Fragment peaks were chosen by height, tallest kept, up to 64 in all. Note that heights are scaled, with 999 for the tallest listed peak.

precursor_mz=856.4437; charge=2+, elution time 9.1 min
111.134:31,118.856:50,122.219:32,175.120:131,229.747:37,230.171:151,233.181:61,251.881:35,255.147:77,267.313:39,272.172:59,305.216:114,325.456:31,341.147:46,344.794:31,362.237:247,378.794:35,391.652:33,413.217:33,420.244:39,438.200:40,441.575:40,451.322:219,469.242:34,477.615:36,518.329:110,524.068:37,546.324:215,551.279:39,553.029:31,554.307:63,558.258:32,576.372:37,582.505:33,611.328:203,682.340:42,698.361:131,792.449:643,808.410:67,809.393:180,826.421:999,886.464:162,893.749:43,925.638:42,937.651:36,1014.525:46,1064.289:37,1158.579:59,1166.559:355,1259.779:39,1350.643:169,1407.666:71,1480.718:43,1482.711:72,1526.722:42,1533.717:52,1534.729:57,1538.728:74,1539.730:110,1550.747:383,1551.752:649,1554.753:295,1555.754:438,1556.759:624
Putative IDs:
1. [TMTpro]-GPSPQDQSGPGGAPR	99%
Elemental formula: C65[13C]7H115N21[15N]2O25; Mass error: +6.9 ppm; Explained intensity: 41%; Bond coverage: 8 of 14; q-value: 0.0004; Organism: Mus musculus; Precursor neutral mass: 1710.873 Da
Explained peaks: 175.120 [y1]; 255.147 [y2-NH3]; 272.172 [y2]; 305.216 [tag ion]; 341.147 [internal PQD]; 362.237 [b1]; 518.329 [a3]; 546.324 [b3]; 554.307 [y6]; 611.328 [y7]; 698.361 [y8]; 808.410 [y9-H2O]; 809.393 [y9-NH3]; 826.421 [y9]; 886.464 [b6]; 1014.525 [b7]; 1158.579 [b9]; 1166.559 [y12]; 1350.643 [y14]

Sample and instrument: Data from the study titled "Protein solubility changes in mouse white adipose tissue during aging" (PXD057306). Source species: Mus musculus. Sample details: run type: fraction series; material: white adipose tissue; fraction: basic pH reverse phase fraction 12. Protein digestion was performed with trypsin. How were the spectra acquired? On Q Exactive HF, using HCD.